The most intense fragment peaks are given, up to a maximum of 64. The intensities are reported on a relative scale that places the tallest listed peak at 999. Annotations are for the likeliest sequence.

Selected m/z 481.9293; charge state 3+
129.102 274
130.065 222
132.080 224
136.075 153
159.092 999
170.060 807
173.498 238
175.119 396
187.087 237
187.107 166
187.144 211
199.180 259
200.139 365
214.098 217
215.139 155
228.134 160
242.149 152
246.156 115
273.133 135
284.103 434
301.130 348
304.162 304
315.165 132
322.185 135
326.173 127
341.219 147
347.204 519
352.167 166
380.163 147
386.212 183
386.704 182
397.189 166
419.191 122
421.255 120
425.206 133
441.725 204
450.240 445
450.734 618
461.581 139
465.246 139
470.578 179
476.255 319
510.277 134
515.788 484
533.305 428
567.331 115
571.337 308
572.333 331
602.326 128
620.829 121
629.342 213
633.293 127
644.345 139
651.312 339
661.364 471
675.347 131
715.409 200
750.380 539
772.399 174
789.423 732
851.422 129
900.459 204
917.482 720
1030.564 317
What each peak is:
immonium W: 159.092
y1: 175.119
int. NL-CO: 200.139
int. NL: 228.134
int. LQ: 242.149
y2: 246.156
a2: 273.133
b2-NH3: 284.103
b2: 301.130
int. QK(+58.01): 315.165
int. NLL: 341.219
y3: 347.204
y6-NH3++: 386.704
b3-NH3: 397.189
y7-H2O++: 450.240
y7-NH3++: 450.734
parent-NH3+++: 476.255
b4-NH3: 510.277
y8++: 515.788
y4: 533.305
y9++: 572.333
y5: 661.364
y6-NH3: 772.399
y6: 789.423
y7-NH3: 900.459
y7: 917.482
y8: 1030.564
Best candidate: WNLLQQQK(+58.01)TAR
Probability correct: 75%

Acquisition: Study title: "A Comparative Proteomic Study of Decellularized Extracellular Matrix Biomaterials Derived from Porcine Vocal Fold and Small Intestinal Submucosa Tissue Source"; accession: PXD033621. This one is from Sus scrofa. Recorded for this sample: material: vocal fold; treatment: decellularized. The peptides come from proteins digested with trypsin. Instrument | Orbitrap Fusion.